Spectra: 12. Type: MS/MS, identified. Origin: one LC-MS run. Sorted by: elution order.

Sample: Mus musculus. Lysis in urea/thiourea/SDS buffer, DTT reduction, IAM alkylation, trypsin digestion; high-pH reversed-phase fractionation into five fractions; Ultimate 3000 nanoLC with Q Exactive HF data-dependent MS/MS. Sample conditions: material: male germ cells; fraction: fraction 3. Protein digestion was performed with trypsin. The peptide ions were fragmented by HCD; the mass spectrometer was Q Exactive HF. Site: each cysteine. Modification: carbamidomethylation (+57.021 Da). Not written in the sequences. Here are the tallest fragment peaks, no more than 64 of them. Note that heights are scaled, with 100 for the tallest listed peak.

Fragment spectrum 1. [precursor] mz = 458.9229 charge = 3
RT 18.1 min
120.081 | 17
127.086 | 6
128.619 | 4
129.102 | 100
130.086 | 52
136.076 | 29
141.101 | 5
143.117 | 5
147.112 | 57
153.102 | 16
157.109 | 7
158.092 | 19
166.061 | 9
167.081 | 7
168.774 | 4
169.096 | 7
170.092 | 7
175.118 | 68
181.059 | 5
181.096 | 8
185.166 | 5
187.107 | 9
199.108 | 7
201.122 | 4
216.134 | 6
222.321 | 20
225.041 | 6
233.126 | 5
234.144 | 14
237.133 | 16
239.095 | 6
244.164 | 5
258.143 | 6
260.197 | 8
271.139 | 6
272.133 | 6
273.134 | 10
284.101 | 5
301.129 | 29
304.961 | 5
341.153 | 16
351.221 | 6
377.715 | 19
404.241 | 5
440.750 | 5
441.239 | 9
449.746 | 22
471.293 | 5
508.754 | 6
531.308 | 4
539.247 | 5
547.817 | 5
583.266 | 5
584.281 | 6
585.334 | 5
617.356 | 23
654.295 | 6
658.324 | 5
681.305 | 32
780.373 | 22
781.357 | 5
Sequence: RHSGQDVHVVLK - 90%
Marked peaks: 129.102 (y1-H2O), 130.086 (y1-NH3), 147.112 (y1), 260.197 (y2), 341.153 (b6++), 508.754 (b9++), 681.305 (b6), 780.373 (b7)

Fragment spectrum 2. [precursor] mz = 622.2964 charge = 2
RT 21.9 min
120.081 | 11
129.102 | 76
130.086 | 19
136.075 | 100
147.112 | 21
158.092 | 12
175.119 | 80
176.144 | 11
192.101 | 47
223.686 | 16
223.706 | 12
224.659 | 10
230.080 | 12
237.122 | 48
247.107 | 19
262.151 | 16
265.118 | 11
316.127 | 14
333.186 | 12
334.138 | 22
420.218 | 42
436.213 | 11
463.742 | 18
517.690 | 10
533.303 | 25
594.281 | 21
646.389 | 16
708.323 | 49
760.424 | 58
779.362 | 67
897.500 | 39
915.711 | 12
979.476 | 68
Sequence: YTSLANSASSSR - 99%
Marked peaks: 136.075 (immonium Y), 158.092 (y1-NH3), 175.119 (y1), 237.122 (a2), 247.107 (b2-H2O), 262.151 (y2), 265.118 (b2), 334.138 (b3-H2O), 436.213 (y4), 594.281 (y6), 708.323 (y7), 779.362 (y8), 979.476 (y10)

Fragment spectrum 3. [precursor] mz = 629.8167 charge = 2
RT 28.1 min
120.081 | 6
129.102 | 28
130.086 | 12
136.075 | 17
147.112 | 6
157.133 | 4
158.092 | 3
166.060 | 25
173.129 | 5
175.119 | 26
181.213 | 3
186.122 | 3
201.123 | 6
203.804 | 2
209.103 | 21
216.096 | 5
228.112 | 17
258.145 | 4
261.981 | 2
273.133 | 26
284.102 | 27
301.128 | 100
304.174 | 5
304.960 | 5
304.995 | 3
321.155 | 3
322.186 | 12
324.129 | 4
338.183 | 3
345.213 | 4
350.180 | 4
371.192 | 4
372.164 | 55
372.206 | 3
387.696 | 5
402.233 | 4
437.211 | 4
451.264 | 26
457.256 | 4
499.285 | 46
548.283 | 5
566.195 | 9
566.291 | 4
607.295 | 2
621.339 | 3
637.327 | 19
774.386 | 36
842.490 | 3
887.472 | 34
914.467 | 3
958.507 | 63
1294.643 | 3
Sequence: YHAIHADIYR - 99%
Marked peaks: 136.075 (immonium Y), 158.092 (y1-NH3), 175.119 (y1), 209.103 (internal-HA), 273.133 (a2), 301.128 (b2), 321.155 (y2-NH3), 322.186 (internal-HAI), 324.129 (internal-HAD), 338.183 (y2), 372.164 (b3), 387.696 (y6++), 437.211 (internal-IHAD), 451.264 (y3), 548.283 (y9++), 566.291 (y4), 637.327 (y5), 774.386 (y6), 887.472 (y7), 958.507 (y8)

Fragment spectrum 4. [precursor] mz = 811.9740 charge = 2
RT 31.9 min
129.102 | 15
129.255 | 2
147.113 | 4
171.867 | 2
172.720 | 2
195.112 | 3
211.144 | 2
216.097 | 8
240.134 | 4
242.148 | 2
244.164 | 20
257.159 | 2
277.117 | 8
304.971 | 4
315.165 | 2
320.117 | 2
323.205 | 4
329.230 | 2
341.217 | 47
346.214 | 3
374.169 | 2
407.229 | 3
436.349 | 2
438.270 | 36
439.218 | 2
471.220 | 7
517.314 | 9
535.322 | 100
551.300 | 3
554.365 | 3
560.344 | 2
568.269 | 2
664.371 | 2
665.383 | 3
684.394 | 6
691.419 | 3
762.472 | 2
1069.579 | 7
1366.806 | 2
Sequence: KQLALAEGKPIETPK - 90%
Marked peaks: 129.102 (y1-H2O), 147.113 (y1), 240.134 (b2-NH3), 244.164 (y2), 257.159 (b2), 554.365 (b5), 684.394 (y6), 1069.579 (y10), 1366.806 (y13)

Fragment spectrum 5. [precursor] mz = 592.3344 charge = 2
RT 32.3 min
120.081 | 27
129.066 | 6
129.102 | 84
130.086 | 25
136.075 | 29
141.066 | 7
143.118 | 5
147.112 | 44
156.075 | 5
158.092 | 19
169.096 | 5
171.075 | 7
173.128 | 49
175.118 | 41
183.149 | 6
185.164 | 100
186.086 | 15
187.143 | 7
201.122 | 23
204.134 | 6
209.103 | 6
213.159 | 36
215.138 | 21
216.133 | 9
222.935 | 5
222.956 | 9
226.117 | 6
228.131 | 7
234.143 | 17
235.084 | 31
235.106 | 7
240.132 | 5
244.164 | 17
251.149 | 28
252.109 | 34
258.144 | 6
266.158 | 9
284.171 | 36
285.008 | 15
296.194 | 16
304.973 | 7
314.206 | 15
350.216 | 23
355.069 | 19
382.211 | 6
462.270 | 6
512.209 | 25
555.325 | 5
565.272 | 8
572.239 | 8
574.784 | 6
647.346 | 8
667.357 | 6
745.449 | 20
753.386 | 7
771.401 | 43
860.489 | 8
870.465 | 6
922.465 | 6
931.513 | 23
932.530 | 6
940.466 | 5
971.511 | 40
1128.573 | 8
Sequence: LVTVSESALHK - 99%
Marked peaks: 129.102 (y1-H2O), 130.086 (y1-NH3), 147.112 (y1), 185.164 (a2), 213.159 (b2), 266.158 (y2-H2O), 284.171 (y2), 296.194 (b3-H2O), 314.206 (b3), 555.325 (y5), 753.386 (y7-H2O), 771.401 (y7), 870.465 (y8), 971.511 (y9)

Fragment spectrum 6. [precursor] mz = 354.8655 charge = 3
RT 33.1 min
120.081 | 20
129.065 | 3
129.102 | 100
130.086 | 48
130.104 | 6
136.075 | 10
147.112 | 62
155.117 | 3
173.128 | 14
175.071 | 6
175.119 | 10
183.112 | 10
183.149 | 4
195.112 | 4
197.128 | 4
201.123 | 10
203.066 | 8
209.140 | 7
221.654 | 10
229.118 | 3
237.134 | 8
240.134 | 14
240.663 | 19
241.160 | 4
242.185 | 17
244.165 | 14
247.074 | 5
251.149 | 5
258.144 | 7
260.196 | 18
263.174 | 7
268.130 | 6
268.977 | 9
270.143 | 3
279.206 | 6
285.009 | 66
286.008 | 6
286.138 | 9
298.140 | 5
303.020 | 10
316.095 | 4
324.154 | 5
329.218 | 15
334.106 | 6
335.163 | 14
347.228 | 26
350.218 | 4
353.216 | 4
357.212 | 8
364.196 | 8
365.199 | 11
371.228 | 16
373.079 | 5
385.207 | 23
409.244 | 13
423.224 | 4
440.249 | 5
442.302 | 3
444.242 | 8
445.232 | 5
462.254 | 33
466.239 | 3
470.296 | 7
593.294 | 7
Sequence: LKEVMDSLK - 99%
Marked peaks: 129.102 (y1-H2O), 130.086 (y1-NH3), 130.104 (y1-H2O M+1), 147.112 (y1), 242.185 (b2), 260.196 (y2), 316.095 (internal-MDS-H2O), 329.218 (y3-H2O), 334.106 (internal-MDS), 347.228 (y3), 353.216 (b3-H2O), 357.212 (internal-KEV), 371.228 (b3), 442.302 (a4), 444.242 (y4-H2O), 445.232 (y4-NH3), 462.254 (y4), 470.296 (b4), 593.294 (y5)

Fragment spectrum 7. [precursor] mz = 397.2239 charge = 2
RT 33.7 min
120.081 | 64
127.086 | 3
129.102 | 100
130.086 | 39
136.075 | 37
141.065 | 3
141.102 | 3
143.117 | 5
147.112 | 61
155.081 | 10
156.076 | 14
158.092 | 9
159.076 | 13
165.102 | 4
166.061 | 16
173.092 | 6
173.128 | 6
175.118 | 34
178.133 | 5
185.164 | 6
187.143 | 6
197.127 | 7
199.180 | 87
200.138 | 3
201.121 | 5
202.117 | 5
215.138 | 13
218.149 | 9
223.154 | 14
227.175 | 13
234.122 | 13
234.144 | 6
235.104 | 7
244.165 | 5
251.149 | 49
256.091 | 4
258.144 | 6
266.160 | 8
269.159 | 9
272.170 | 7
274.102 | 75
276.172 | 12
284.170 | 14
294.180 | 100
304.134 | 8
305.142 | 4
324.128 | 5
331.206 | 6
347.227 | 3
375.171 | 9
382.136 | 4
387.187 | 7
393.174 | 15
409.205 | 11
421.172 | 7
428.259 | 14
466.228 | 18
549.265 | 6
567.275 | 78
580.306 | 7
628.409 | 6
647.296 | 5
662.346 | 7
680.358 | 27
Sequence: IITGDFK - 99%
Marked peaks: 120.081 (immonium F), 129.102 (y1-H2O), 130.086 (y1-NH3), 141.065 (internal-TG-H2O), 147.112 (y1), 159.076 (internal-TG), 187.143 (internal-IT-CO), 197.127 (internal-IT-H2O), 199.180 (a2), 215.138 (internal-IT), 227.175 (b2), 256.091 (internal-TGD-H2O), 274.102 (internal-TGD), 276.172 (y2-H2O), 294.180 (y2), 387.187 (internal-ITGD), 409.205 (y3), 421.172 (internal-TGDF), 466.228 (y4), 549.265 (y5-H2O), 567.275 (y5), 662.346 (y6-H2O), 680.358 (y6)

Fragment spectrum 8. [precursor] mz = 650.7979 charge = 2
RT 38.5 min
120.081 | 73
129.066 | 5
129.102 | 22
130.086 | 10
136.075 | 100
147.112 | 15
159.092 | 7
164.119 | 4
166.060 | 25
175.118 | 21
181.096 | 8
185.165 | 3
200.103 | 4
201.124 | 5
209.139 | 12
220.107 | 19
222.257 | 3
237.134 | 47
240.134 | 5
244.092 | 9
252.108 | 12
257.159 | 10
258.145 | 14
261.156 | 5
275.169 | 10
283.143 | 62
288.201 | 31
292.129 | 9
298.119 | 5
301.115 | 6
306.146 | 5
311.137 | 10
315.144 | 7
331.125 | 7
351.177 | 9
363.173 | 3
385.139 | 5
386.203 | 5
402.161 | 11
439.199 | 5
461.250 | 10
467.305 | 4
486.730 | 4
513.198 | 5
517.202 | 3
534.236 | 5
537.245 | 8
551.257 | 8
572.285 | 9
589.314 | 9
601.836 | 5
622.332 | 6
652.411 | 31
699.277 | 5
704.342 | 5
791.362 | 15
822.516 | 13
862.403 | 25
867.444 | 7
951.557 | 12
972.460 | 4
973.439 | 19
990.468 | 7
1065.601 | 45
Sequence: FYQASDQWQK - 99%
Marked peaks: 120.081 (immonium F), 129.102 (y1-H2O), 130.086 (y1-NH3), 136.075 (immonium Y), 147.112 (y1), 159.092 (immonium W), 200.103 (internal-QA), 244.092 (internal-DQ), 257.159 (y2-H2O), 258.145 (y2-NH3), 275.169 (y2), 283.143 (a2), 292.129 (internal-YQ), 311.137 (b2), 315.144 (internal-QW), 331.125 (internal-SDQ), 402.161 (internal-QASD), 439.199 (b3), 461.250 (y3), 486.730 (y8-H2O++), 517.202 (internal-SDQW), 572.285 (y4-NH3), 589.314 (y4), 704.342 (y5), 791.362 (y6), 862.403 (y7), 972.460 (y8-H2O), 973.439 (y8-NH3), 990.468 (y8)

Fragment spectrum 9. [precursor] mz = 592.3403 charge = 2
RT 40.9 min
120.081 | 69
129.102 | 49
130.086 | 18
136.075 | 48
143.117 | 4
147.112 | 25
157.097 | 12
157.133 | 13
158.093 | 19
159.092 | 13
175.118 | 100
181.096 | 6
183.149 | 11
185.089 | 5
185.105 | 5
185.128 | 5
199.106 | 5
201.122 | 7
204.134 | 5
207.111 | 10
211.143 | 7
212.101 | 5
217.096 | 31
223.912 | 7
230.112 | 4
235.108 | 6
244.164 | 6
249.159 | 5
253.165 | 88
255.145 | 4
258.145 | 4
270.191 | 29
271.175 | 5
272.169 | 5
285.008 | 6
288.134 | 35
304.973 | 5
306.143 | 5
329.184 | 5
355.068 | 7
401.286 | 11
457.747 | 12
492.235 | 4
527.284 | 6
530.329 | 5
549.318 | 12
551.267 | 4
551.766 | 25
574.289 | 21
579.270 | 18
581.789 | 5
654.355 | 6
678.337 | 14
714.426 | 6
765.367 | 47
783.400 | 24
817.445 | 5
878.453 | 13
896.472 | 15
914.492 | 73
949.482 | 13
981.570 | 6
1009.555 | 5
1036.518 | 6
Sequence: LRPSAEELLR - 99%
Marked peaks: 158.093 (y1-NH3), 175.118 (y1), 253.165 (b2-NH3), 270.191 (b2), 271.175 (y2-NH3), 401.286 (y3), 457.747 (y8++), 527.284 (y9-NH3++), 530.329 (y4), 654.355 (b6), 783.400 (b7), 817.445 (y7), 896.472 (b8), 914.492 (y8), 981.570 (a9), 1009.555 (b9)

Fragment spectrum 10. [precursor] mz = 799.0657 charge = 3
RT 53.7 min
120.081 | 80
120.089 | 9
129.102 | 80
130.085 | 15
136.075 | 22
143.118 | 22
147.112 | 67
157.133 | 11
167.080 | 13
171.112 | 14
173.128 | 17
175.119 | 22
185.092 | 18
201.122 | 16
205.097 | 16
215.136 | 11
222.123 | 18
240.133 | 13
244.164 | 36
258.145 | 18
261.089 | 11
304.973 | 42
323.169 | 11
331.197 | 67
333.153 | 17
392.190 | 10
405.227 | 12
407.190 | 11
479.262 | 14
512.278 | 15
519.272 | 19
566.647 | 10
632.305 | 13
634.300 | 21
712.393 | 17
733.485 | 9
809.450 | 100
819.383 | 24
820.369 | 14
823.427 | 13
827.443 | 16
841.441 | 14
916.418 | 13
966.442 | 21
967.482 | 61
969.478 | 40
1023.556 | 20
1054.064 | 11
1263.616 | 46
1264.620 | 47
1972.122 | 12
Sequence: SPGLSQATVVTAAGDACPPQGVSPK - 90%
Marked peaks: 129.102 (y1-H2O), 130.085 (y1-NH3), 147.112 (y1), 167.080 (b2-H2O), 185.092 (b2), 240.133 (internal-GLS-H2O), 244.164 (y2), 258.145 (internal-GLS), 323.169 (internal-PPQ), 331.197 (y3), 405.227 (y8++), 479.262 (internal-PPQGV), 712.393 (y7), 809.450 (y8), 823.427 (b9-H2O), 841.441 (b9), 969.478 (y9), 1023.556 (b11-H2O)

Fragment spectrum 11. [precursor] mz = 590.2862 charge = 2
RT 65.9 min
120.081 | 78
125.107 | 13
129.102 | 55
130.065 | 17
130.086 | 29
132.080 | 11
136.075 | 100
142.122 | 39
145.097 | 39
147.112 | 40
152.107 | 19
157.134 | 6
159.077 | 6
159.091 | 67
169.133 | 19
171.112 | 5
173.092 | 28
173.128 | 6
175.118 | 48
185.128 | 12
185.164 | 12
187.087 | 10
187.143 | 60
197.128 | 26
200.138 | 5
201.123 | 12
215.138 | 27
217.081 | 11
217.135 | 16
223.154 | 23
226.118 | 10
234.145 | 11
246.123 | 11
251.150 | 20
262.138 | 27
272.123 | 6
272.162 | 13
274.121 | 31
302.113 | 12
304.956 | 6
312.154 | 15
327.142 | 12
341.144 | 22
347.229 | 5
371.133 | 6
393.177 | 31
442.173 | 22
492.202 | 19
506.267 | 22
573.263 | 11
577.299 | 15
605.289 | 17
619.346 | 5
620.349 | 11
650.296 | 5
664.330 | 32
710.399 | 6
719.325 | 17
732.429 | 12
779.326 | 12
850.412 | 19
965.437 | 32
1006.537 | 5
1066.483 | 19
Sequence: LTDWSALMDK - 99%
Marked peaks: 129.102 (y1-H2O), 130.086 (y1-NH3), 147.112 (y1), 159.091 (immonium W), 187.143 (a2), 197.128 (b2-H2O), 215.138 (b2), 262.138 (y2), 272.162 (internal-SAL), 312.154 (b3-H2O), 393.177 (y3), 506.267 (y4), 577.299 (y5), 664.330 (y6), 850.412 (y7), 965.437 (y8), 1066.483 (y9)

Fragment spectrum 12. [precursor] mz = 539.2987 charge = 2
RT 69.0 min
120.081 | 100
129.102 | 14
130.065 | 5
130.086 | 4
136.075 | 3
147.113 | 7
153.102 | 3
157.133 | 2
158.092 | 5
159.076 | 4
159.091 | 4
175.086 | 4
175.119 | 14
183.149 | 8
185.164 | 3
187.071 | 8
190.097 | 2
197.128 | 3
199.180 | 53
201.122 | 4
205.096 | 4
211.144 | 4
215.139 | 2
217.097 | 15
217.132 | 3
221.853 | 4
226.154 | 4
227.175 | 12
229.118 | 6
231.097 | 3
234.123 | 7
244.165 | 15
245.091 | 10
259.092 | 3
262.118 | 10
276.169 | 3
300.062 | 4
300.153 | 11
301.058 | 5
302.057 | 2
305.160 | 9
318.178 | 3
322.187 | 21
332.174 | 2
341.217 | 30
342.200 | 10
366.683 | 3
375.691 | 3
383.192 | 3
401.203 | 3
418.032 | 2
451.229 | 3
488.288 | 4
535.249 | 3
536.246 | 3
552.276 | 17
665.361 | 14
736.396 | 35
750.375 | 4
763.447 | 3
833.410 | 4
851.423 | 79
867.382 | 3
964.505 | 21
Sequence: ILDALTEFR - 99%
Marked peaks: 120.081 (immonium F), 158.092 (y1-NH3), 159.076 (internal-DA-CO), 175.119 (y1), 187.071 (internal-DA), 197.128 (internal-LT-H2O), 199.180 (a2), 201.122 (internal-LD-CO), 215.139 (internal-LT), 227.175 (b2), 229.118 (internal-LD), 231.097 (internal-TE), 300.153 (internal-LDA), 305.160 (y2-NH3), 322.187 (y2), 342.200 (b3), 401.203 (internal-DALT), 451.229 (y3), 535.249 (y4-NH3), 552.276 (y4), 665.361 (y5), 736.396 (y6), 833.410 (y7-H2O), 851.423 (y7), 964.505 (y8)